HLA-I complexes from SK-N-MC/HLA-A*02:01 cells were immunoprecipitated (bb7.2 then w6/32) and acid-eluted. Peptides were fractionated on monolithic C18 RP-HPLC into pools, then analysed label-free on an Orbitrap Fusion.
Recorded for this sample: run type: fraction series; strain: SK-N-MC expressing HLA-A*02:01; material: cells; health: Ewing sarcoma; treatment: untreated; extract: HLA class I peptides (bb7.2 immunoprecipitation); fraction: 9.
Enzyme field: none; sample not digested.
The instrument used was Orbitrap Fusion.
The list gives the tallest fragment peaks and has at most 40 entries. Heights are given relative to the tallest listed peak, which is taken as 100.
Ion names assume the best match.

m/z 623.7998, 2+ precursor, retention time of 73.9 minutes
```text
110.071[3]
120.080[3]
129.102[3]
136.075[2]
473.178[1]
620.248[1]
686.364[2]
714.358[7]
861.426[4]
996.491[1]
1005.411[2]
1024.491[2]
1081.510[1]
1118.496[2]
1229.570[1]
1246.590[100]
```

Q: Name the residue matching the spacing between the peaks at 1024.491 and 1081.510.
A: For a gap of 57.019, the match is glycine (G), with residue mass 57.021.

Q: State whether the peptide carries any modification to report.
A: No, none.

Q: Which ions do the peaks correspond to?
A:
  1005.411 y(8)
  1118.496 y(9) +L
  714.358 b(6)
  861.426 b(7) +F
  1024.491 b(8) +Y
  1081.510 b(9) +G
  686.364 a(6)
  996.491 a(8)
  1246.590 precursor
  110.071 imm. H
  120.080 imm. F
  136.075 imm. Y

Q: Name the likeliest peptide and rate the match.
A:
1. KLGDYHFYGF 99%

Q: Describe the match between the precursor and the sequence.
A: Error in ppm: +2.6 (calculated m/z 623.7982).

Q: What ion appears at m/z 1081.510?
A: The ion observed at m/z 1081.510 is b(9). It represents the first 9 residues (KLGDYHFYG), charge 1+.

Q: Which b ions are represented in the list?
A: b6, b7, b8 and b9.